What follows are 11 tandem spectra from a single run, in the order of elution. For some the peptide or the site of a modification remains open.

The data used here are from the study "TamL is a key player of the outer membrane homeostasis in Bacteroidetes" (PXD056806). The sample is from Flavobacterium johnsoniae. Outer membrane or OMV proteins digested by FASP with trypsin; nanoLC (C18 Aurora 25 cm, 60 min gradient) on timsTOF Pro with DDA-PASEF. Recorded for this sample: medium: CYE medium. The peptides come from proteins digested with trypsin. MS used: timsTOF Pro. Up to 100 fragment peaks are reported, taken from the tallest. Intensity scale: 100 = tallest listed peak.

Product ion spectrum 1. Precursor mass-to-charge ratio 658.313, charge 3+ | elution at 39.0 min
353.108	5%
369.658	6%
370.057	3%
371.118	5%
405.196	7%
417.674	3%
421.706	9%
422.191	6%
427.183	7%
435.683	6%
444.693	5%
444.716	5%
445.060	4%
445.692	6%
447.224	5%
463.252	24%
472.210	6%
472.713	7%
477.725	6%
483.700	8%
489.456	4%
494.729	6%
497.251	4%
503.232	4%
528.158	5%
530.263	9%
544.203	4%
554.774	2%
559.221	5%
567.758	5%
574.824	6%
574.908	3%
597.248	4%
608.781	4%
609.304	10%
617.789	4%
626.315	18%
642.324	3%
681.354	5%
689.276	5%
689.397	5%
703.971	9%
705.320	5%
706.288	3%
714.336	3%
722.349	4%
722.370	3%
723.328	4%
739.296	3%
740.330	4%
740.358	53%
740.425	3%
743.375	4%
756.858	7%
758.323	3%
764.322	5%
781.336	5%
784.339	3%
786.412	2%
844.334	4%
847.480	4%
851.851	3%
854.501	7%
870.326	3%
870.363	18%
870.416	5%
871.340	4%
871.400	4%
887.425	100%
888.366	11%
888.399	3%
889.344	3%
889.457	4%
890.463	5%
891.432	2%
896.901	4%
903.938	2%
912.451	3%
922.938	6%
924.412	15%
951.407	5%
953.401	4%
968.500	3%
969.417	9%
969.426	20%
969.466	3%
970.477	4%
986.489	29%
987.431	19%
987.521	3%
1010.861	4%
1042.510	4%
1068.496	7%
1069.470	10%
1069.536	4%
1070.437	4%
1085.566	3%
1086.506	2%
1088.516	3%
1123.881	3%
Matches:
1. EDGNEKTNVVFNYTNTK (confidence 0.90)
Marked peaks: 435.683 = b8-H2O++, 444.693 = b8++, 463.252 = y4+, 528.158 = b5-NH3+, 608.781 = b11-NH3++, 626.315 = y5+, 642.324 = y11-NH3++, 722.349 = y6-H2O+, 723.328 = y6-NH3+, 740.358 = y6+, 870.363 = b8-H2O+, 870.416 = y7-NH3+, 871.340 = b8-NH3+, 887.425 = y7+, 888.366 = b8+, 968.500 = y8-H2O+, 969.426 = b9-H2O+, 969.466 = y8-NH3+, 986.489 = y8+, 987.431 = b9+, 1068.496 = b10-H2O+, 1069.470 = b10-NH3+, 1085.566 = y9+, 1086.506 = b10+

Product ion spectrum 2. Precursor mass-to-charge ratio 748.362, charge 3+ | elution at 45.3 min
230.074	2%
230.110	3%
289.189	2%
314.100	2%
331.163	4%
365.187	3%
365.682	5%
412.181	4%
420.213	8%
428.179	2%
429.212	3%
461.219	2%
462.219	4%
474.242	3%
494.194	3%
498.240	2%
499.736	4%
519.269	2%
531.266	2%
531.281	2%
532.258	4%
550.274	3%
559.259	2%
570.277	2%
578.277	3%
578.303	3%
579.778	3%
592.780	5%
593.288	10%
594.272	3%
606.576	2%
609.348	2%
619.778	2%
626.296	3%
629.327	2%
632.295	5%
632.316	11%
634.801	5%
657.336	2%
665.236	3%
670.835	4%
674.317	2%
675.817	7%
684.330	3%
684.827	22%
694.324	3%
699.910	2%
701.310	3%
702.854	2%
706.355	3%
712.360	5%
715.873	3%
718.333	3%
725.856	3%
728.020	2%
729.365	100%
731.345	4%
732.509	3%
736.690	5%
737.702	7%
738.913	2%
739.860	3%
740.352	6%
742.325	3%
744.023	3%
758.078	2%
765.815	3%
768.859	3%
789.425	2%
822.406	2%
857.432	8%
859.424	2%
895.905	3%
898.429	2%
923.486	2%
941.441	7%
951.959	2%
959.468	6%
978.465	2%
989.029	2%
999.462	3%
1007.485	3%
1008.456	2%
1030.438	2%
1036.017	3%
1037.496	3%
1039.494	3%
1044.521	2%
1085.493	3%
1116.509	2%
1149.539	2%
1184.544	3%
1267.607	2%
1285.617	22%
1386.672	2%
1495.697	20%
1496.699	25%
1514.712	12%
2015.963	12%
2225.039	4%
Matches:
1. GLIVHQ[Deamidated]GTDDFTTQPTGNAGGR (confidence 0.80)
Marked peaks: 331.163 = internal TTQ, 365.187 = y8++, 420.213 = y9-H2O++, 429.212 = y9++, 474.242 = y5+, 531.266 = y6+, 592.780 = b11++, 632.316 = y7+, 634.801 = b12-NH3++, 684.827 = b13-H2O++, 729.365 = y8+, 789.425 = b8-H2O+, 857.432 = y9+, 941.441 = y10-NH3+, 1037.496 = b10+, 1184.544 = b11+, 1267.607 = b12-H2O+, 1285.617 = b12+, 1386.672 = b13+, 1496.699 = b14-H2O+, 1514.712 = b14+

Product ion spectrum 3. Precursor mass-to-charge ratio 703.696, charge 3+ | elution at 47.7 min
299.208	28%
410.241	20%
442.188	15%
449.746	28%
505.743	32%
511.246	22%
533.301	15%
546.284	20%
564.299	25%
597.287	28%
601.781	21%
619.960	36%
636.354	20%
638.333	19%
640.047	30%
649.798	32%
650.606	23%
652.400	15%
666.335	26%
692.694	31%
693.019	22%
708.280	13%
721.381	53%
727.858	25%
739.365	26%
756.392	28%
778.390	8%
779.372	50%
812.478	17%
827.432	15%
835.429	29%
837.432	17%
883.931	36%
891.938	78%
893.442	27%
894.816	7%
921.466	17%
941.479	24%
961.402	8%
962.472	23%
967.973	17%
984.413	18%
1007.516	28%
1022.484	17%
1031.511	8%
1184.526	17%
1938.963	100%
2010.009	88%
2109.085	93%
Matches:
1. VAGVNITRN[Deamidated]SNFGGSTSAISR (confidence 0.45)
2. VAGVNITRNSN[Deamidated]FGGSTSAISR (confidence 0.40)
3. VAGVN[Deamidated]ITRNSNFGGSTSAISR (confidence 0.10)
These differ only in where the modification sits.
Marked peaks, taking the likeliest candidate: 533.301 = y5+, 564.299 = b11++, 649.798 = y13++, 666.335 = b13++, 721.381 = y7+, 727.858 = y14++, 778.390 = y8+, 835.429 = y9+, 891.938 = y17++, 941.479 = y18++, 967.973 = b20++, 1938.963 = y19+, 2010.009 = y20+

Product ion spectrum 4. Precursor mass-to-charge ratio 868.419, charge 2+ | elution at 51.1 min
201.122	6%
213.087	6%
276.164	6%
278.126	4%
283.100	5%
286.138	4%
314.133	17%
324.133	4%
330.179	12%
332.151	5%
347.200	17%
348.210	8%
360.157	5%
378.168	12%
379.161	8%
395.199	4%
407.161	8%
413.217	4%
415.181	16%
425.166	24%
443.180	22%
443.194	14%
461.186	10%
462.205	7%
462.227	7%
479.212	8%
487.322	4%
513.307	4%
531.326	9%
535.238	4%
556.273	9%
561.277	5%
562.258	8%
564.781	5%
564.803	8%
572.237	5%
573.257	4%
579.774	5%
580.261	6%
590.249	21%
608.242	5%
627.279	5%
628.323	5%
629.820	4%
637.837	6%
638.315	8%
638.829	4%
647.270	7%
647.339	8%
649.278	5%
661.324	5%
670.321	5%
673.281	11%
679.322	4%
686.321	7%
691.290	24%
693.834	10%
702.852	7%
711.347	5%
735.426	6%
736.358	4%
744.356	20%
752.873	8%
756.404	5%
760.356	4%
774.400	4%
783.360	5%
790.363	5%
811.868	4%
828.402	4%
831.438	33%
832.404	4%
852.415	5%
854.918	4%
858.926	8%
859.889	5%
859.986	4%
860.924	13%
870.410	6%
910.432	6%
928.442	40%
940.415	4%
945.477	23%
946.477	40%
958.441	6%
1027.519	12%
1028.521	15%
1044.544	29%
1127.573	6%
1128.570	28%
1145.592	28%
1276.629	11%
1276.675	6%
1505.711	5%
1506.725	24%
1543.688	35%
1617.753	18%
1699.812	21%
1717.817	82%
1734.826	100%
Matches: no reliable match

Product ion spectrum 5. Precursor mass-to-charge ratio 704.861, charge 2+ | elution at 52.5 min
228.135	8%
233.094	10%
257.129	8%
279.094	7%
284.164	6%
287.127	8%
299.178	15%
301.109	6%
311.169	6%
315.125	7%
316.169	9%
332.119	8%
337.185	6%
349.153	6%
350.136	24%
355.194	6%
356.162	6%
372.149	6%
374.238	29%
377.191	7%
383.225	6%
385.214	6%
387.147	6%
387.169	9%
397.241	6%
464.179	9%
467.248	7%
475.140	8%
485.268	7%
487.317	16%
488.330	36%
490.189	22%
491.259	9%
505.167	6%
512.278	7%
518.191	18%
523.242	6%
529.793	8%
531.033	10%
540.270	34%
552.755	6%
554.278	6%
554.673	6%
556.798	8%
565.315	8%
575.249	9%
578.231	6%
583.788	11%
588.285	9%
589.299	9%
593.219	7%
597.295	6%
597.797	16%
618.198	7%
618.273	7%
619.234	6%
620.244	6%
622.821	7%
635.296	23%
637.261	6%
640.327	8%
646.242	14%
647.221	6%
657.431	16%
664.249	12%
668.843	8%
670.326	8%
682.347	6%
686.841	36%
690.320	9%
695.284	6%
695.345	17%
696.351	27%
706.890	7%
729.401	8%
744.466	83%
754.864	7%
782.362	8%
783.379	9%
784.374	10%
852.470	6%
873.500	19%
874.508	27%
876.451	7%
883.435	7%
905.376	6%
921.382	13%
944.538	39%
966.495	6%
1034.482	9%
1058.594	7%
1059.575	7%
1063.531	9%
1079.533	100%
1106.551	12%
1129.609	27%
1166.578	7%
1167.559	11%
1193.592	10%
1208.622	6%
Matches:
1. YDANAESGIINIK at M+1 (confidence 0.99)
Marked peaks: 279.094 = b2+, 332.119 = b3-H2O+, 350.136 = b3+, 372.149 = internal DANA, 374.238 = y3+, 464.179 = b4+, 487.317 = y4+, 518.191 = b5-NH3+, 529.793 = y10++, 556.798 = y11-NH3++, 565.315 = y11++, 622.821 = y12++, 646.242 = b6-H2O+, 647.221 = b6-NH3+, 657.431 = y6+, 664.249 = b6+, 695.345 = parent-H2O++, 744.466 = y7+, 873.500 = y8+, 874.508 = y8+ isotope, 921.382 = b9+, 944.538 = y9+, 1034.482 = b10+, 1058.594 = y10+, 1129.609 = y11+

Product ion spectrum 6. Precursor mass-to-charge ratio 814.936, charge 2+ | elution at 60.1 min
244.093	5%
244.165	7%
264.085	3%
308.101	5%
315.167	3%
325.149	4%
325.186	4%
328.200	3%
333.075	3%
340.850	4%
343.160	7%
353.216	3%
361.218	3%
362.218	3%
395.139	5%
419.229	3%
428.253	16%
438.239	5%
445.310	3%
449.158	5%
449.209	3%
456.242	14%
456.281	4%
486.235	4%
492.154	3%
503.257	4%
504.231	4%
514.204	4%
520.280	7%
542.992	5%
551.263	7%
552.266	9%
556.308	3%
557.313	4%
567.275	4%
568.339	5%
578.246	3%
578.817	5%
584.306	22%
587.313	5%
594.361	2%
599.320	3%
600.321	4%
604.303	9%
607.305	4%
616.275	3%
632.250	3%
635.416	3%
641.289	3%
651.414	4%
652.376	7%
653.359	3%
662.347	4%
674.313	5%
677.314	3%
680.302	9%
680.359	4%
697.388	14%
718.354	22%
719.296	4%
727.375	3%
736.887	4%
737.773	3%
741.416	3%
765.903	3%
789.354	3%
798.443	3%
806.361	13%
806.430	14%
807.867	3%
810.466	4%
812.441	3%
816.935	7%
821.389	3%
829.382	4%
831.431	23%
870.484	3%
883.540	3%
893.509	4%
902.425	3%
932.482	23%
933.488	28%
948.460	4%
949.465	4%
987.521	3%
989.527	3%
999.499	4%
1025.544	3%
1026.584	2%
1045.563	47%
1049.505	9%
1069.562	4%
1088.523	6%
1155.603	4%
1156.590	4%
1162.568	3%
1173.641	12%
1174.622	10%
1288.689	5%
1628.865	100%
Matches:
1. VGEGIQLTLNENSVR (confidence 0.75)
Marked peaks: 244.093 = internal GEG, 315.167 = a4+, 325.149 = b4-H2O+, 343.160 = b4+, 361.218 = y3+, 438.239 = b5-H2O+, 456.242 = b5+, 456.281 = internal IQLT, 556.308 = a6+, 567.275 = b6-NH3+, 584.306 = b6+, 587.313 = y10++, 604.303 = y5+, 680.359 = b7-NH3+, 697.388 = b7+, 718.354 = y6+, 736.887 = y13++, 798.443 = b8+, 806.430 = parent-NH3++, 831.431 = y7+, 893.509 = b9-H2O+, 932.482 = y8+, 1025.544 = b10+, 1045.563 = y9+, 1155.603 = y10-H2O+, 1156.590 = y10-NH3+, 1173.641 = y10+, 1628.865 = parent+

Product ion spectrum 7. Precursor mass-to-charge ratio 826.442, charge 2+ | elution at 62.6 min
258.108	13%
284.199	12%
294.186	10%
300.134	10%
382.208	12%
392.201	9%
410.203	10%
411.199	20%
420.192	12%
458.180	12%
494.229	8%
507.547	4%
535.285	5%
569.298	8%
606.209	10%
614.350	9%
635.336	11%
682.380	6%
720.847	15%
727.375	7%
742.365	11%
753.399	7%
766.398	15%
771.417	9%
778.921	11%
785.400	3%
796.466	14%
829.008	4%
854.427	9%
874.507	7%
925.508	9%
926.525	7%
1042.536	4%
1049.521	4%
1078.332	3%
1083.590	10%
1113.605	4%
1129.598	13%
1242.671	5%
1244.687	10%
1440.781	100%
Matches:
1. PNPTIGFTAALGTTYK (confidence 0.90)
Marked peaks: 382.208 = a4+, 392.201 = b4-H2O+, 410.203 = b4+, 569.298 = y5+, 682.380 = y6+, 727.375 = b7+, 925.508 = y9+, 1083.590 = b11+, 1129.598 = y11+, 1242.671 = y12+, 1440.781 = y14+

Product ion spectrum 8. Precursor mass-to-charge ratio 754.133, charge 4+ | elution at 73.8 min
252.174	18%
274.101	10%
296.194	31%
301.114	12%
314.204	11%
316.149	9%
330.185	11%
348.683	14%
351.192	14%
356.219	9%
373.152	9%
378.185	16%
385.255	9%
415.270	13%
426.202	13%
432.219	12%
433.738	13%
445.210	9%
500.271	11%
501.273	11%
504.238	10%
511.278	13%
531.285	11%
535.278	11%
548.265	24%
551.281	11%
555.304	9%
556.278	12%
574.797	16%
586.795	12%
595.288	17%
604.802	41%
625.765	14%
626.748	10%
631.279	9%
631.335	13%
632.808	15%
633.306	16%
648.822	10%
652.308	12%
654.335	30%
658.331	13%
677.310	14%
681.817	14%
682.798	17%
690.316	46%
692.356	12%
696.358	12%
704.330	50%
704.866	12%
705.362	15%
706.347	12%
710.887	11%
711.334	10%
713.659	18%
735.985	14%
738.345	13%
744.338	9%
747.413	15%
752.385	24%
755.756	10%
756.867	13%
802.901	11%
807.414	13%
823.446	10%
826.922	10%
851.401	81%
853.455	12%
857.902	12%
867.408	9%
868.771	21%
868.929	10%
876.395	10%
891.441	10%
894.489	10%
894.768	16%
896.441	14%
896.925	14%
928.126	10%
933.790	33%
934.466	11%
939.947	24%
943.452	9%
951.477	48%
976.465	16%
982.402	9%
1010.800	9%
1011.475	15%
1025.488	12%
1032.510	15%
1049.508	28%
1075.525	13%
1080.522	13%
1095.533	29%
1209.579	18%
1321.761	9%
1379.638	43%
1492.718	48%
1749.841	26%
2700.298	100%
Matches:
1. LTVPGNHFVVASGELIN[Deamidated]GQEVFSADHFK (confidence 0.90)
Marked peaks: 274.101 = internal SGE, 296.194 = b3-H2O+, 301.114 = internal N[Deamidated]GQ, 314.204 = b3+, 351.192 = b7-H2O++, 356.219 = internal ELI, 426.202 = y7++, 433.738 = b8++, 595.288 = y10-H2O++, 631.335 = b13-H2O++, 632.808 = y11++, 633.306 = y11++ isotope, 690.316 = y12++, 696.358 = b14-NH3++, 704.330 = y6+, 704.866 = b14++, 705.362 = b14++ isotope, 738.345 = y13-NH3++, 851.401 = y7+, 896.441 = y16++, 933.790 = y26+++, 939.947 = y17++, 1032.510 = b20++, 1379.638 = y12+, 1492.718 = y13+, 2700.298 = y25+

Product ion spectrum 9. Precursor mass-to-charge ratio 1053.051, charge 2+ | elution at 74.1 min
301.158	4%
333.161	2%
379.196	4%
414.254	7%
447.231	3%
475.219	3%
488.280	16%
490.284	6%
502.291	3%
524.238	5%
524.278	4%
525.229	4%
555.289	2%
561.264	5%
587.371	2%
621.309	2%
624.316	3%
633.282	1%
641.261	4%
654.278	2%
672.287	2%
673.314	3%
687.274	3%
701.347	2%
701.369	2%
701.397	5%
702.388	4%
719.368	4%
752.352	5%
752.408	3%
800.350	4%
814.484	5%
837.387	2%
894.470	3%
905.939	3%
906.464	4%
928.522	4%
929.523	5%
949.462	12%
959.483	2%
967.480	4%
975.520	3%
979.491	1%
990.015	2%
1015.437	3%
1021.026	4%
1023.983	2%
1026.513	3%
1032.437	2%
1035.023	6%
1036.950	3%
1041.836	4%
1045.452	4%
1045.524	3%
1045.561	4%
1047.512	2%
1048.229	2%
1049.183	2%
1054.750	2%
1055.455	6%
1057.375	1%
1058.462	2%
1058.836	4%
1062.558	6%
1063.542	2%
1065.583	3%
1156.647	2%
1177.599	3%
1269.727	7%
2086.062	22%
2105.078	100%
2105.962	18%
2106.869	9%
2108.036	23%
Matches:
1. GVTESSFQLIDNINVGGQVK (confidence 0.90)
Marked peaks: 488.280 = y5+, 561.264 = b6+, 701.397 = y7+, 814.484 = y8+, 928.522 = y9+, 949.462 = b9+, 1026.513 = y10-NH3+, 1045.524 = b10-NH3+, 1062.558 = b10+, 1156.647 = y11+, 1177.599 = b11+, 1269.727 = y12+

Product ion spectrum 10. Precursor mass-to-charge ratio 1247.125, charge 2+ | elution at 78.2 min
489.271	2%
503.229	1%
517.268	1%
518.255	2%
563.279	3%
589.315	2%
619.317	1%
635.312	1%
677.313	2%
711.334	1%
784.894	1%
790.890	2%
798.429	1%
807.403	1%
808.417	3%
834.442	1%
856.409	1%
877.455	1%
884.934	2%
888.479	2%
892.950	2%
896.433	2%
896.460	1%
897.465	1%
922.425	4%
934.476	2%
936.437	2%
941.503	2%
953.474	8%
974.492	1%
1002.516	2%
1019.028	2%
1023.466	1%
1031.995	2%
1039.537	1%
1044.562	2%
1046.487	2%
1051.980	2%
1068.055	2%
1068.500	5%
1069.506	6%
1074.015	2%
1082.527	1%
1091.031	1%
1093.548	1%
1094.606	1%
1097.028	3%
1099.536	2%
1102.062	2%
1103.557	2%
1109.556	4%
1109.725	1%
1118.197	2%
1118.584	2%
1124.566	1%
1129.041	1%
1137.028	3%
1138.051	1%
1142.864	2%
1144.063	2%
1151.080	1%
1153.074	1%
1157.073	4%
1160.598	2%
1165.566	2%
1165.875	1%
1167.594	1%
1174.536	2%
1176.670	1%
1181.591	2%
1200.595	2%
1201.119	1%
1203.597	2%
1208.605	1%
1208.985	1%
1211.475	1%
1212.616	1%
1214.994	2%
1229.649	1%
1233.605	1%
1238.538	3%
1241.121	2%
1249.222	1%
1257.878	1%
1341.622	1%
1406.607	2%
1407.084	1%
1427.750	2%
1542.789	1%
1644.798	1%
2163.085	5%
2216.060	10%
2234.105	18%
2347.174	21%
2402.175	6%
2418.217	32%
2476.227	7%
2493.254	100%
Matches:
1. TTVTNFGLAHVANVDPFYNTALAG (confidence 0.99)
Marked peaks: 489.271 = a5+, 517.268 = b5+, 834.442 = b8+, 856.409 = y8+, 892.950 = b17++, 936.437 = y9-NH3+, 953.474 = y9+, 974.492 = b18++, 1068.500 = y10+, 1069.506 = y10+ isotope, 1124.566 = b11-NH3+, 1165.566 = b22-NH3++, 1200.595 = b23-H2O++, 1212.616 = b12+, 2163.085 = b20+, 2216.060 = b21-H2O+, 2234.105 = b21+, 2347.174 = b22+, 2418.217 = b23+, 2493.254 = parent+

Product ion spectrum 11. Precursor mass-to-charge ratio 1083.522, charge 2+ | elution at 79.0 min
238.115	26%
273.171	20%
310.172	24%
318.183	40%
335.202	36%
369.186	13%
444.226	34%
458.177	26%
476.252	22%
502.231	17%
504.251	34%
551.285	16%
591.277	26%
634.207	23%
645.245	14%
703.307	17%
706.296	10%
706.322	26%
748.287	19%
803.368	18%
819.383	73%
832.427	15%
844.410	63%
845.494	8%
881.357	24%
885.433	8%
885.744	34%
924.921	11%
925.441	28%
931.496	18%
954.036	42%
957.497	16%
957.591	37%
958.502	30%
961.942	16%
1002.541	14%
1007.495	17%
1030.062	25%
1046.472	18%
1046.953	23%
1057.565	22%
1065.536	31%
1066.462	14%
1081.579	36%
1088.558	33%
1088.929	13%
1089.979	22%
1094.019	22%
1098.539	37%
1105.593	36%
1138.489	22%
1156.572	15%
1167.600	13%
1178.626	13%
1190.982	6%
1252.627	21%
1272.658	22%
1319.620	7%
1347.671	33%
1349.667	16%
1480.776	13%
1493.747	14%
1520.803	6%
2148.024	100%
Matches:
1. FAVDASN[Deamidated]LFNEIGLTEGDPR (confidence 0.60)
Marked peaks: 318.183 = b3+, 369.186 = y3-H2O+, 444.226 = y4+, 476.252 = a5+, 504.251 = b5+, 591.277 = b6+, 706.296 = b7+, 819.383 = b8+, 844.410 = y8+, 924.921 = y17++, 957.497 = y9+, 1347.671 = y12+